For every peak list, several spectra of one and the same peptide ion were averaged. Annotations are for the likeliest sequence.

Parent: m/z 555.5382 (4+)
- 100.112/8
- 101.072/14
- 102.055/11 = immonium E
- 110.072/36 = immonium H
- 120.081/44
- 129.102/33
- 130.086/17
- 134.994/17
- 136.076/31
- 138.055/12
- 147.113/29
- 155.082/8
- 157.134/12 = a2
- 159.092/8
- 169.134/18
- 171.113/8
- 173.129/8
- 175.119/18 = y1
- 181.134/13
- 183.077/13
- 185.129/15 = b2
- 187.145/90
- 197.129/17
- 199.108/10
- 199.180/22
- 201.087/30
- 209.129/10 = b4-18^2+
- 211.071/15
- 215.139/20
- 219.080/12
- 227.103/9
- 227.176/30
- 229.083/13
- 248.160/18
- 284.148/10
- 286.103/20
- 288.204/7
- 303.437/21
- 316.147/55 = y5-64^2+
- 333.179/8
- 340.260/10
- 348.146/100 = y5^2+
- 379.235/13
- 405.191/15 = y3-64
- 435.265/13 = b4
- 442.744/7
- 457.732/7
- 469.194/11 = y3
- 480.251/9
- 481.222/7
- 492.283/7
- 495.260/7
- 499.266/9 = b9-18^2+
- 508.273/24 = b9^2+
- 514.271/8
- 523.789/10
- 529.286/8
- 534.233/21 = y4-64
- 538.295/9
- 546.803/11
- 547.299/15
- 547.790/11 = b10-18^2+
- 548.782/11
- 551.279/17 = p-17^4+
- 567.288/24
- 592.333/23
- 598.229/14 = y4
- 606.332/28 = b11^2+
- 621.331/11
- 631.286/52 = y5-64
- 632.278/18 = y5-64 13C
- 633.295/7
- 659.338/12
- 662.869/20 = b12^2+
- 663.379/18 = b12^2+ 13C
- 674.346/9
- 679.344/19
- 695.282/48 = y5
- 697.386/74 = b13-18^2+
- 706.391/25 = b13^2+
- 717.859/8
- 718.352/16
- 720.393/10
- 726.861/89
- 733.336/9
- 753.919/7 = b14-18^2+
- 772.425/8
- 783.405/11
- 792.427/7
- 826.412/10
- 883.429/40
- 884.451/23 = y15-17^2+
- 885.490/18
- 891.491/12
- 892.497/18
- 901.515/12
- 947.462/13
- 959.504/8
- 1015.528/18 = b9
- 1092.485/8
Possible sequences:
* IAIHLNDTHPVLSIPEM(ox)M(ox)R: 0.99
Source protein: Glycogen phosphorylase (glgP, P0AC86); Species: Escherichia coli

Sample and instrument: Origin (species): Escherichia coli. The data were collected using HCD fragmentation.